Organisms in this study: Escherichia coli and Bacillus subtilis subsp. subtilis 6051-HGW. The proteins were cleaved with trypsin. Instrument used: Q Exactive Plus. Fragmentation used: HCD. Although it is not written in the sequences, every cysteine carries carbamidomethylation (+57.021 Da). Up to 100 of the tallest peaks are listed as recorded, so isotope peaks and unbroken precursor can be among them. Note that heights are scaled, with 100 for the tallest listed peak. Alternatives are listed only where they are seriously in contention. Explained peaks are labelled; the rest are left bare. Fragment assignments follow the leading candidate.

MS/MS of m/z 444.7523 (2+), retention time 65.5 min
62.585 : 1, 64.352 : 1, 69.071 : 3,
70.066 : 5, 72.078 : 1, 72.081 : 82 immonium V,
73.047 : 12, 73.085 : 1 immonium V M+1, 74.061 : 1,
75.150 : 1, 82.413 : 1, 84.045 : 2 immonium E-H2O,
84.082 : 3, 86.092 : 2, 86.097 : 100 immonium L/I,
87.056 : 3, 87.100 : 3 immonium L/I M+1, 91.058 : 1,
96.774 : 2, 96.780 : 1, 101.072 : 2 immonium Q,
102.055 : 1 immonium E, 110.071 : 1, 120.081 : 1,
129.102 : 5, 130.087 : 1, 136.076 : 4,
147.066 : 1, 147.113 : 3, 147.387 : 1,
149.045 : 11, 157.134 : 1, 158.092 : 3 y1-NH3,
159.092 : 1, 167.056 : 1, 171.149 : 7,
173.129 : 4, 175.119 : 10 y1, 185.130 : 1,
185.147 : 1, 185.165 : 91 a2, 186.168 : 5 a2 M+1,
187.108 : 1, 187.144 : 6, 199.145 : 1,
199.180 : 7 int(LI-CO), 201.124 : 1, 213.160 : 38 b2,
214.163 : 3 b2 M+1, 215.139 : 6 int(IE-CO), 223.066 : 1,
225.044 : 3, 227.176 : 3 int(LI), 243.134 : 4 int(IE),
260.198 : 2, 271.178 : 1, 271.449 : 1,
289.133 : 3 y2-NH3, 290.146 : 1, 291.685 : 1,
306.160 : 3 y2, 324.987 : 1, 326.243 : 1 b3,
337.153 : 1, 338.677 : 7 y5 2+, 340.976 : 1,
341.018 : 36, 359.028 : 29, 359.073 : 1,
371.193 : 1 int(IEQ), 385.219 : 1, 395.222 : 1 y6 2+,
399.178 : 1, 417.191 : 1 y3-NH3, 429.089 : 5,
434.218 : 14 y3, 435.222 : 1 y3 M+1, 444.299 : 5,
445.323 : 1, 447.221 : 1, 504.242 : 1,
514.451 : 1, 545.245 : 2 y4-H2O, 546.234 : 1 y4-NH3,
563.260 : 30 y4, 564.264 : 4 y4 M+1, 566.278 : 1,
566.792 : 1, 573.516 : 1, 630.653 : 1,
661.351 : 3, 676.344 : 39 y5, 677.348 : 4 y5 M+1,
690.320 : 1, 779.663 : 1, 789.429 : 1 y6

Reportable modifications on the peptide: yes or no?
No.

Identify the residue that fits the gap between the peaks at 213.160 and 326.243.
The gap comes to 113.083. The residue that fits is leucine or isoleucine (L/I), residue mass 113.084.

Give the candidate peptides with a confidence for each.
VLIEQMR
Estimated probability: 99%
Alternatives: n/a

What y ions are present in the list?
y1, y2, y3, y4, y5 and y6.

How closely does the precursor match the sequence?
The calculated m/z comes out at 444.7522, for an error of +0.2 ppm.

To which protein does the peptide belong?
Endoribonuclease YicC (yicC, P23839, Escherichia coli), residues 274 to 280.

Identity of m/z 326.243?
The peak at m/z 326.243 is assigned to b3, which represents the first 3 residues (VLI), charge 1+.